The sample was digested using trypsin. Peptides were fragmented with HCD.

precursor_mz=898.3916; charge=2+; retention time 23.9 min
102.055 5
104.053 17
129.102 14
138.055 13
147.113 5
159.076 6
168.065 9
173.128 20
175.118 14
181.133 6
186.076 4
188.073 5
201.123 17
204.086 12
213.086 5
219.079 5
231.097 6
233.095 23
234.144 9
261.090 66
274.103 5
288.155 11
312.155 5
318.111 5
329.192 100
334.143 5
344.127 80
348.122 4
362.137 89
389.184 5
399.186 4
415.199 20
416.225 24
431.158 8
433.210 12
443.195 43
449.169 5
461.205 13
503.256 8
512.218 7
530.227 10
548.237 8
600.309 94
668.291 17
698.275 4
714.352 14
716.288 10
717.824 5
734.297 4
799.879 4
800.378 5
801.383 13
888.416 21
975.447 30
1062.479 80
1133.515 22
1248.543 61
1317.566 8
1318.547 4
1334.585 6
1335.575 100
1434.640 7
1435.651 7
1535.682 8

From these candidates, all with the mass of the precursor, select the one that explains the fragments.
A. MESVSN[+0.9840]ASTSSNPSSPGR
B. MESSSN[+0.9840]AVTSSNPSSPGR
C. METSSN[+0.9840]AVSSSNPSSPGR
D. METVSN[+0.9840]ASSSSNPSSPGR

Answer: D
Ion matches (b and y): 11 for A, 11 for B, 15 for C and 22 for D.

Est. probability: 99%
What each peak is: 102.06 is E immonium, 104.05 is M immonium, 159.08 is int AS, 173.13 is int TV-28, 175.12 is y1, 201.12 is int TV, 213.09 is int ET-18, 231.10 is int ET, 233.10 is a2, 261.09 is b2, 274.10 is int SN[+0.9840]A, 288.16 is int TVS, 329.19 is y3, 334.14 is a3, 344.13 is b3-18, 362.14 is b3, 416.23 is y4, 433.21 is a4, 443.20 is b4-18, 461.21 is b4, 503.26 is y5, 530.23 is b5-18, 548.24 is b5, 600.31 is y6, 668.29 is y14^2+, 714.35 is y7, 716.29 is b7-18, 717.82 is y15^2+, 734.30 is b7, 801.38 is y8, 888.42 is y9, 975.45 is y10, 1062.48 is y11, 1133.52 is y12, 1248.54 is y13, 1317.57 is y14-18, 1318.55 is y14-17, 1335.58 is y14, 1434.64 is y15, 1435.65 is y15 iso1, 1535.68 is y16